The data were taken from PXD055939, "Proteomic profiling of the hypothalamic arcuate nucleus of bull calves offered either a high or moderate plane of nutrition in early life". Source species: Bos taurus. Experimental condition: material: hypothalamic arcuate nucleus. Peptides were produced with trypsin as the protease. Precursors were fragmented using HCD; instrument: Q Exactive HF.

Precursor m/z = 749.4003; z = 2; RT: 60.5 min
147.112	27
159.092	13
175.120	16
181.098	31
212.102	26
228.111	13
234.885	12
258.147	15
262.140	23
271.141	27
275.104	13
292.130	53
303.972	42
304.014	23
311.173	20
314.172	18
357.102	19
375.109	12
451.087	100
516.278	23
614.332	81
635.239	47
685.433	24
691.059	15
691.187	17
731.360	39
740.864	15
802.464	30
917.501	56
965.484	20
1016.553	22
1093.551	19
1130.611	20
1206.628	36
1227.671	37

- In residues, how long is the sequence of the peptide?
  Residue count: 14.

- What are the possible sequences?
  * VGNPNVDTLNVIDK [99%]

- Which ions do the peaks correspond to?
  614.332 y11²⁺, 917.501 y8, 1227.671 y11, 802.464 y7, 147.112 y1, 271.141 b3, 262.140 y2, 1016.553 y9, 311.173 PNV internal, 1130.611 y10

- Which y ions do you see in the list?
  y1, y2, y7, y8, y9, y10 and y11.

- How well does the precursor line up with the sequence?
  Computed m/z 749.3990, giving +1.7 ppm error.

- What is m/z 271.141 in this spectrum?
  Ion b3 is the peak at m/z 271.141: the first 3 residues (VGN), charge 1+.